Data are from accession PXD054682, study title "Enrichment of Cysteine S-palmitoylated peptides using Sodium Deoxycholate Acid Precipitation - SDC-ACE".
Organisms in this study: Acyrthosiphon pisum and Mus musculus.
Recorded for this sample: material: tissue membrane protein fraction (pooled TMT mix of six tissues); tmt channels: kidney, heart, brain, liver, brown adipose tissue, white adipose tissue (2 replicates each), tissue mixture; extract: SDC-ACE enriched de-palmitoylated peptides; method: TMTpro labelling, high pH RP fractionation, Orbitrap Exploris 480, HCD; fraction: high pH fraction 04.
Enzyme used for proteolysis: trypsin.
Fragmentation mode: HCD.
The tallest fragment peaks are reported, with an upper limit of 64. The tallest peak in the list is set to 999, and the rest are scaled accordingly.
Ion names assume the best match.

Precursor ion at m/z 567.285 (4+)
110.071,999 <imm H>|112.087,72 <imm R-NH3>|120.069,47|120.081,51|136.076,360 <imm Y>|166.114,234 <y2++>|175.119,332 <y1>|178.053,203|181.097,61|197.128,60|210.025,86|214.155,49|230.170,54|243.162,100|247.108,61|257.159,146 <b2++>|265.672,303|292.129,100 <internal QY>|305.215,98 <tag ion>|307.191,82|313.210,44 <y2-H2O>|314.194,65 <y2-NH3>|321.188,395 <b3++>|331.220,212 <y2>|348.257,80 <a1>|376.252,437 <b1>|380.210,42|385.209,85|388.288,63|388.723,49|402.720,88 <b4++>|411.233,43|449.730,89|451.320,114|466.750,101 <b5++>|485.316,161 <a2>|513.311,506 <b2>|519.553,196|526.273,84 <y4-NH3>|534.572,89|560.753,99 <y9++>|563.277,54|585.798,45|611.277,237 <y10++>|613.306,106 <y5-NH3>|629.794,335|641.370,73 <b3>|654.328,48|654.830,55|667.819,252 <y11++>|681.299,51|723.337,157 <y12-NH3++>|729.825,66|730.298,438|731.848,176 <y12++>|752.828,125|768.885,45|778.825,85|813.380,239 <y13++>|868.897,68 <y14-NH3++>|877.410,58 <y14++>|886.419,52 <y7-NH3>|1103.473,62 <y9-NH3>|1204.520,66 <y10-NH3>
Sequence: (tmtpro)-AHQYQITGC(cam)C(cam)LSPDRR 99%
PTMs: a TMTpro tag on the N-terminus, carbamidomethylation on C9 and carbamidomethylation on C10
Calculated mass: 2265.1067 Da
Matched intensity: 65%
From protein: Telomerase protein component 1 (Tep1, P97499)
Protein positions: 1764-1779
Order not fixed by the main ion series: G8-D14